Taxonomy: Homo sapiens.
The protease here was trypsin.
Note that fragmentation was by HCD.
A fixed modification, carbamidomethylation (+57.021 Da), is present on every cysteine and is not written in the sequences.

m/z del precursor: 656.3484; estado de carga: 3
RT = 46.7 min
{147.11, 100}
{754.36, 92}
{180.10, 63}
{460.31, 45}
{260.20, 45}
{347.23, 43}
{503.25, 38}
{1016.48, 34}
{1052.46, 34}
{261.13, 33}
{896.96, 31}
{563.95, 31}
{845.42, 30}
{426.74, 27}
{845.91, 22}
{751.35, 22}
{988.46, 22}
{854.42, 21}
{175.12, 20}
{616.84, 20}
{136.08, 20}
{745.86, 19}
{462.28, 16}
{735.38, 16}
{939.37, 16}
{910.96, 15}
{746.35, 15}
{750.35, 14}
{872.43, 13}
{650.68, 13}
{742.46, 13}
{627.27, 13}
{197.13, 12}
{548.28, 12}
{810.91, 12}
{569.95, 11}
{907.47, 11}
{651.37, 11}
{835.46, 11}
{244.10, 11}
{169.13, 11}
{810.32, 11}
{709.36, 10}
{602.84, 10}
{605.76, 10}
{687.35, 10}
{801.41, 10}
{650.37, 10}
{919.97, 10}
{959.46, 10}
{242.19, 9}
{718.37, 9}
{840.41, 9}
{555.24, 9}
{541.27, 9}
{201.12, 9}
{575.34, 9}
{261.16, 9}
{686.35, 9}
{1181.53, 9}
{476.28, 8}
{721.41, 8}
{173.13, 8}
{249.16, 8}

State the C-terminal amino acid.
Residue: lysine (K).

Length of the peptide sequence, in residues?
18 residues in total.

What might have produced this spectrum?
RRAPSVANVGSHCDLSLK
ID confidence: 99%
Also possible: none

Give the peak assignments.
y1 147.11; y2 260.20; y3 347.23; y4 460.31; y5 575.34; y6 735.38; y7 872.43; y8 959.46; y9 1016.48; b8++ 426.74; b9++ 476.28; b12++ 616.84; b14++ 754.36; b15++ 810.91; b16++ 854.42; b17++ 910.96; y2-H2O 242.19; y17-H2O++ 896.96; b7-NH3 721.41; b8-NH3 835.46; b14-NH3++ 745.86; b16-H2O++ 845.42; b16-NH3++ 845.91; prec-NH3+++ 650.68; int(LS-CO) 173.13; int(LS) 201.12

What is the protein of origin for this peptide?
Filamin-A (FLNA, P21333), residues 2148 to 2165.